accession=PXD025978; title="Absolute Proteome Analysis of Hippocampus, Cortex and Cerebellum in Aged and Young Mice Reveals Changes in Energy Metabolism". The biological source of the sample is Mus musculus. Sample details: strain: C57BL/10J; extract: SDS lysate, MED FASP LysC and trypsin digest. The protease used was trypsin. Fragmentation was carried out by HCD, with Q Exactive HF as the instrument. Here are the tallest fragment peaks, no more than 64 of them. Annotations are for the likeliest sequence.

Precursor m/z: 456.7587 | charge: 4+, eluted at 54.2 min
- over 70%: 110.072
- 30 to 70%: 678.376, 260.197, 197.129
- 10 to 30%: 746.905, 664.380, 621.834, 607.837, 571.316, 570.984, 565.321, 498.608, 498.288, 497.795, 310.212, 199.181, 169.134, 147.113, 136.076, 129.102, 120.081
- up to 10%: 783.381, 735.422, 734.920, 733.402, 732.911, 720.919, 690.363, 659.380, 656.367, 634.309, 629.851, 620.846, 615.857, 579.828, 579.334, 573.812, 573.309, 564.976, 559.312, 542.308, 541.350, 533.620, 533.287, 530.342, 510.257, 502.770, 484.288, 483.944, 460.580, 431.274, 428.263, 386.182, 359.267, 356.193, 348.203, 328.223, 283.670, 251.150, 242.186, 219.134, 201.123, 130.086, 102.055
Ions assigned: 219.134 -> y2 +LS; 356.193 -> y3 +H; 283.670 -> y5^2+ +PI; 533.287 -> y13^3+; 570.984 -> y14^3+ +I; 497.795 -> b8^2+; 579.334 -> b9^2+ +Y; 629.851 -> b10^2+ +T; 678.376 -> b11^2+ +P; 734.920 -> b12^2+ +I; 201.123 -> y2-18; 620.846 -> b10-18^2+; 199.181 -> a2; 348.203 -> PIH internal; 102.055 -> imm E; 110.072 -> imm H; 136.076 -> imm Y; 533.620 -> y13^3+ M+1; 571.316 -> y14^3+ M+1; 735.422 -> b12^2+ M+1
Putative peptide: IIQTRRPEYTPIHLS, secure, 99%
PTMs: none
Elemental formula: C82H134N24O23
Monoisotopic mass: 1823.0054 Da
Error: +0.2 ppm
Explained intensity: 41%
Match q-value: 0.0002
From protein: Calcipressin-1 (Rcan1, Q9JHG6)
Position in protein: 237-251
Observed mass: 1823.006 Da
Stretches of unproven order: Q3-E8, L14-S15